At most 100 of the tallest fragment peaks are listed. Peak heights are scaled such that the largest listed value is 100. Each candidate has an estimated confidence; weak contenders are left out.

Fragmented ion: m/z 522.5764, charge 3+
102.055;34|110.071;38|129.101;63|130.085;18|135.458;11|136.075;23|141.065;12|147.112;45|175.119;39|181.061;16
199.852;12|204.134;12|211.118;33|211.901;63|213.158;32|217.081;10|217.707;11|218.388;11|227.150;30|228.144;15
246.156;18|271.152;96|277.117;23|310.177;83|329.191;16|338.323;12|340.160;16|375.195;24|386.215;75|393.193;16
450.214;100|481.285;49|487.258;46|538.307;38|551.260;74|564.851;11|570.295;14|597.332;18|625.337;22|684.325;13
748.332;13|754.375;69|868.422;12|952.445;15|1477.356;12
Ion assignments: 450.21 (y4) | 271.15 (b2) | 386.22 (y4-CH4SO) | 551.26 (y5) | 754.38 (b7) | 481.29 (b4) | 487.26 (y5-CH4SO) | 175.12 (y1) | 538.31 (b5) | 102.06 (immonium E) | 625.34 (b6) | 246.16 (y2) | 393.19 (y3) | 329.19 (y3-CH4SO) | 228.14 (y2-H2O) | 868.42 (b8)
Candidate: RNPIGSENM[Oxidation]TGM[Oxidation]AR (99%)
Modified residues: oxidation on M9 and oxidation on M12
Formula: C60H104N22O23S2
Error: -0.8 ppm
Backbone bonds with an ion: 11 of 13
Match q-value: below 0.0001
Order not shown by the fragments: R1-N2, P3-I4

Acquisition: Sampled organism(s): Bacillus subtilis subsp. subtilis str. 168. Sample details: strain: 168. Enzymatic digestion was performed using trypsin. Instrument used: Q Exactive.